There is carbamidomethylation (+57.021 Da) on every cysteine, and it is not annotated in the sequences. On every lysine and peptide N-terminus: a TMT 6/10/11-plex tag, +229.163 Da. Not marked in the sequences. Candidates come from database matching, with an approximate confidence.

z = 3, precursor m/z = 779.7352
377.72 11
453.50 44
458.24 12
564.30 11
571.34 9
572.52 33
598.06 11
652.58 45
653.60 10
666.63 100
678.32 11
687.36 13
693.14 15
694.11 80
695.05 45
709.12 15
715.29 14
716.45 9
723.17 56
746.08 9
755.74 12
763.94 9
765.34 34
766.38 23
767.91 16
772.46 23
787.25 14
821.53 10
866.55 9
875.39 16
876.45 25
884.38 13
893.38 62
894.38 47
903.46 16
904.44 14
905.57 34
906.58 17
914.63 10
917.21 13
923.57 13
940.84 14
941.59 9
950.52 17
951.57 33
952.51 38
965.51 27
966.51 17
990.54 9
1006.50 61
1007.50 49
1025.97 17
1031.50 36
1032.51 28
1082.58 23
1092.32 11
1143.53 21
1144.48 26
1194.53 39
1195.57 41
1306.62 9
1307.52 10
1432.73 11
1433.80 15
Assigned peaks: y4 = 564.30 | y5 +N = 678.32 | y6 +S = 765.34 | y7 +Q = 893.38 | y8 +L = 1006.50 | y9 +H = 1143.53 | y9 2+ = 572.52 | y10 +Y = 1306.62 | y15 2+ = 884.38 | y16 2+ +L = 940.84 | b2 +EV = 458.24 | b3 +L = 571.34 | b5 +GS = 715.29 | b6 +G = 772.46 | b7 +M = 903.46 | b8 +Q = 1031.50 | b9 +Y = 1194.53 | b9 2+ = 598.06 | b10 2+ +H = 666.63 | b11 2+ +L = 723.17 | b16 2+ = 1025.97 | b13-H2O 2+ = 821.53 | a5 = 687.36 | y8 iso1 = 1007.50 | b8 iso1 = 1032.51
ID: EVLGSGMQYHLQSNEFLR
Estimated probability: 99%
Mods: only the fixed ones; Monoisotopic mass: 2336.1786 Da; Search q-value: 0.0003; From protein: Interferon-related developmental regulator 1 (IFRD1, O00458); Location: 379-396; Organism: Homo sapiens; Neutral mass: 2336.184 Da; Stretches of unproven order: E1-V2, G4-S5, E15-F16, L17-R18

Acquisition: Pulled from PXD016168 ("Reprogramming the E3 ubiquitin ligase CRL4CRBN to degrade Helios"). The sample comes from Homo sapiens. Urea lysis, reduction/alkylation, methanol/chloroform precipitation, LysC/trypsin digestion, TMT 11-plex labelling, high-pH reversed-phase fractionation into 24 pooled fractions; nanoLC 190 min gradient on Orbitrap Fusion Lumos. Recorded for this sample: run type: fraction series; strain: Jurkat; material: cells; health: T-cell acute lymphoblastic leukemia cell line; time: 4 hours; tmt channels: vehicle (DMSO) x3, ALV1 1 µM, ALV2 1 µM; fraction: 5. Proteolytic enzyme: trypsin. Which instrument and fragmentation? Orbitrap Fusion Lumos and CID. Fragment m/z values are accurate only to about 0.5.